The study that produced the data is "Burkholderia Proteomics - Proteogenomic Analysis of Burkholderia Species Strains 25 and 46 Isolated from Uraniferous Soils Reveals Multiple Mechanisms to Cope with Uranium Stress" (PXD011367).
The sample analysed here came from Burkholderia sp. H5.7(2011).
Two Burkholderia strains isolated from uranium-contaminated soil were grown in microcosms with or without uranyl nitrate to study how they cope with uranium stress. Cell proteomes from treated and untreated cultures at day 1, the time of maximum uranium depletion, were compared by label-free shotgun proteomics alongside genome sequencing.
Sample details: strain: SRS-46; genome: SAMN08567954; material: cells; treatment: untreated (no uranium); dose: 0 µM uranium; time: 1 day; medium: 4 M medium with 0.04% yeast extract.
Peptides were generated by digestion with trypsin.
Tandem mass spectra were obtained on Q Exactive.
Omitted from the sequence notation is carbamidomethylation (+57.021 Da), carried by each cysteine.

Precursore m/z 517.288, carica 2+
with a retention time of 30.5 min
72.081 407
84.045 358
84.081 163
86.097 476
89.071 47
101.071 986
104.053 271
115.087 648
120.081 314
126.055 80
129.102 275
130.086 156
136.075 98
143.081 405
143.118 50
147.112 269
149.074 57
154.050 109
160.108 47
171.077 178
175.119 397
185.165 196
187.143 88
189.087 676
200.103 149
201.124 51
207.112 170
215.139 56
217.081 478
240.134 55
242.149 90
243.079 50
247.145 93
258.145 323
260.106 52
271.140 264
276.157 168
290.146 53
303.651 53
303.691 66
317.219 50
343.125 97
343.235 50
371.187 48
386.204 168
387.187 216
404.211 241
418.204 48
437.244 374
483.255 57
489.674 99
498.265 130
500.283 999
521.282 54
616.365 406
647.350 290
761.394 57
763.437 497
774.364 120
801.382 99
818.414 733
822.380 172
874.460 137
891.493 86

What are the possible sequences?
AAQFVLQEK (prob. 99%)

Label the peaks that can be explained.
72.081,imm. V
84.045,imm. E-H2O
84.081,imm. K-NH3
86.097,imm. L/I
101.071,imm. Q
115.087,a2
120.081,imm. F
129.102,y1-H2O
130.086,y1-NH3
143.081,b2
147.112,y1
258.145,y2-H2O
271.140,b3
276.157,y2
386.204,y3-H2O
387.187,y3-NH3
404.211,y3
418.204,b4
437.244,y7-H2O++
616.365,y5
763.437,y6
874.460,y7-NH3
891.493,y7

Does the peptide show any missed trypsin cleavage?
The peptide contains none.

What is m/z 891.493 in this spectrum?
It is y7 at m/z 891.493: the last 7 residues (QFVLQEK), charge 1+.

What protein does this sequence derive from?
Malic enzyme (maeB_1, A0AAE8T5B2, Burkholderia cepacia), residues 457 to 465; number of other genes with the same peptide: 14.